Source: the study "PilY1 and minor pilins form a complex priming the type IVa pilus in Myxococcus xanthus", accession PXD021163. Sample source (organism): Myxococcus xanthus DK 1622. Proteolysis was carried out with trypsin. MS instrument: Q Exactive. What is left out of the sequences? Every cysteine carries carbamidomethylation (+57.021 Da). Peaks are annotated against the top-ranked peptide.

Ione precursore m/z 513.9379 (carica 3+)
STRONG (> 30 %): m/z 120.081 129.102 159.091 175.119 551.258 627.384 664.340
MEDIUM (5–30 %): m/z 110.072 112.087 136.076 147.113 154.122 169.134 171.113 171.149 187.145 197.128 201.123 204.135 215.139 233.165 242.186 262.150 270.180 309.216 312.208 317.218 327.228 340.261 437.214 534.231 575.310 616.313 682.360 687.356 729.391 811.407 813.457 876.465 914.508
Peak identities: y3 +FRD = 437.21 | y4 +N = 551.26 | y5 +I = 664.34 | y6 +F = 811.41 | b2 +LK = 242.19 | b6 = 729.39 | b7 +F = 876.47 | y4-17 = 534.23 | b3-18^2 = 169.13 | imm R-17 = 112.09 | imm F = 120.08
Top hit: LKLDMQFINFRD, 90%
PTMs: none
Mass error: +0.2 ppm
Taxon: Myxococcus xanthus
Precursor neutral mass: 1538.792 Da
Residues whose order the peaks leave open: L1-K2, L3-Q6, F10-D12